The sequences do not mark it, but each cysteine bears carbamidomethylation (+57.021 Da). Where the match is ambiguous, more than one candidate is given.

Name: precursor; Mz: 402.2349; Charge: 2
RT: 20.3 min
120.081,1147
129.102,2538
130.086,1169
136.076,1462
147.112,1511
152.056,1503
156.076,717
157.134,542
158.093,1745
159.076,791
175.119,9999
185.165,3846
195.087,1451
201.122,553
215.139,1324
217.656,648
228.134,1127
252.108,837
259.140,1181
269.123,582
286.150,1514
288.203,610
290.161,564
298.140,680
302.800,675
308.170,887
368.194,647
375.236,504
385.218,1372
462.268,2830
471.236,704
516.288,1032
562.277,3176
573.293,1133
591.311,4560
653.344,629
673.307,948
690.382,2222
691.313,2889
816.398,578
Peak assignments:
158.09  y1-NH3
175.12  y1
185.17  a2
201.12  VT internal
259.14  y2-NH3
375.24  y3
462.27  y4
591.31  y5
690.38  y6
Interpretation: IVESVTR, confident
Mods: none | Mass error: +0.5 ppm | Cleavages seen: 5 of 6 | From protein: Methyl-accepting chemotaxis protein (PMI1666, B4EYQ1) | Position in protein: 448-454 | Precursor neutral mass: 802.455 Da

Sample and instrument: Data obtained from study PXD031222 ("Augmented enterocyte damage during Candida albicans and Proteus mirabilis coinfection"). Species in the dataset: Candida albicans and Proteus mirabilis HI4320. Conditions of this sample: strain: HI4320; medium: KBM cell culture medium; treatment: none (unconditioned medium); time: 5 h. Proteolytic enzyme: trypsin. Measured on Q Exactive HF.